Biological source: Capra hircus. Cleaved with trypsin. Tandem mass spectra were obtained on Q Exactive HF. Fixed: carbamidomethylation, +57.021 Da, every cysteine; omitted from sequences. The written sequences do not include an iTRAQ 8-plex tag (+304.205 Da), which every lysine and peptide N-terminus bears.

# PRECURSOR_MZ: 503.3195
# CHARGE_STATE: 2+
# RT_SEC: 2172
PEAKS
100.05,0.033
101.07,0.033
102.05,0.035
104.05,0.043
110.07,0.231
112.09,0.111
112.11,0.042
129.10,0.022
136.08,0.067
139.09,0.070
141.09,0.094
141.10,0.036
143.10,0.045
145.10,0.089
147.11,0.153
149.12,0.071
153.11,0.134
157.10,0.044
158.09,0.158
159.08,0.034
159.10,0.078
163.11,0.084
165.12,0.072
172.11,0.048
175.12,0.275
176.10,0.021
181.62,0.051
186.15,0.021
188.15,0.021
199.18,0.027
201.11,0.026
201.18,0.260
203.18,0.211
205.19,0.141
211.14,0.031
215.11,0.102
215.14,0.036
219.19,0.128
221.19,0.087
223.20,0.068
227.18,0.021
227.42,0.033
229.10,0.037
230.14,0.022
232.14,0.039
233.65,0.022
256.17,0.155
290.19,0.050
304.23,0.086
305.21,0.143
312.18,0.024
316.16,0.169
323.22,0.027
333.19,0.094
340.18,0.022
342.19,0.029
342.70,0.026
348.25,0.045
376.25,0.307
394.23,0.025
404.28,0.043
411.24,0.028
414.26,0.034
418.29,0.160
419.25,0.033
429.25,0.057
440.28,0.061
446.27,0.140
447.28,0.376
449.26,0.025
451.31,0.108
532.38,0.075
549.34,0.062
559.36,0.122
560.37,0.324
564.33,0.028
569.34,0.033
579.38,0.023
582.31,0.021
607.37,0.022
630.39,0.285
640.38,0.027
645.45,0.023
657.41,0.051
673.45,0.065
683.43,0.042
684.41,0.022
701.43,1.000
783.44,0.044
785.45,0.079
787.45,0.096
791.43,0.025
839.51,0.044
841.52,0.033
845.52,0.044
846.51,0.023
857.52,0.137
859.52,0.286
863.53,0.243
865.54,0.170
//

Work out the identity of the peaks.
175.12 is y1 +R; 232.14 is y2 +G; 333.19 is y3 +T; 446.27 is y4 +L; 559.36 is y5 +L; 630.39 is y6 +A; 376.25 is b1 +A; 447.28 is b2 +A; 560.37 is b3 +L; 673.45 is b4 +L; 158.09 is y1-17; 215.11 is y2-17; 316.16 is y3-17; 429.25 is y4-17; 348.25 is a1; 532.38 is a3; 112.09 is immonium R-17; 305.21 is intact tag

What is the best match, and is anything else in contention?
1) AALLTGR, secure

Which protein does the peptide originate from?
N-acetylgalactosamine-6-sulfatase (A0A8C2XZT5), residues 83 to 89; it is shared, with other genes numbering 8.

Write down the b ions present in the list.
b1, b2, b3 and b4.